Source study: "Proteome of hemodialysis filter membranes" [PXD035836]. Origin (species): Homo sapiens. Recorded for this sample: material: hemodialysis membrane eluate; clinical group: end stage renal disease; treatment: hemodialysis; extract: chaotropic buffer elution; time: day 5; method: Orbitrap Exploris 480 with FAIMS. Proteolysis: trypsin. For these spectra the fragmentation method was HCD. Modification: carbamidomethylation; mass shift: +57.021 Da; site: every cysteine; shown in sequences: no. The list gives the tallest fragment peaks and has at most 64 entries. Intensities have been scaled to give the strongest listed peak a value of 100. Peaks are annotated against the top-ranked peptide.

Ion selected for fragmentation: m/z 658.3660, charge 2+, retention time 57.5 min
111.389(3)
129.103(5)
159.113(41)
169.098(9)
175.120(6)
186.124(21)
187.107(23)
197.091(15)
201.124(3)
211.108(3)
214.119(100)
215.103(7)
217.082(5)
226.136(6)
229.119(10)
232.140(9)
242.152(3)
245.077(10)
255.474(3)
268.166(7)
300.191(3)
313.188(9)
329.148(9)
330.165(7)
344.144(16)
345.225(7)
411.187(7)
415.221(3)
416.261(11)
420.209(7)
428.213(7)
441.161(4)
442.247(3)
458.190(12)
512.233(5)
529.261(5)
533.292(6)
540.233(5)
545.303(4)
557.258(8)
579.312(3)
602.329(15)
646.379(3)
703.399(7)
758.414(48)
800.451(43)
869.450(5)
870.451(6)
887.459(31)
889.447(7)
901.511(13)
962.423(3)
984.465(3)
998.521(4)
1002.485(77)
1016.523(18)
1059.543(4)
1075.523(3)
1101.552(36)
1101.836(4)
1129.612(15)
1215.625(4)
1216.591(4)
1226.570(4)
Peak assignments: y8 800.45; a2 159.11; b2 187.11; y10 1016.52; y11 1129.61; b2-H2O 169.10; int. PGI 268.17; int. IDT 330.17; y4 420.21; y7 703.40; y5 533.29; y1-H2O 129.10; y10-H2O 998.52; b4 415.22; y9-H2O++ 442.25; b3 300.19; y6 646.38
Leading candidate: SVIDTPGILSGEK (prob. 90%)
Mass error: +10.9 ppm
Explained intensity: 26%
Source protein: EH domain-containing protein 3 (EHD3, Q9NZN3)
Protein positions: 150-162
Order not fixed by the main ion series: S1-V2, S10-K13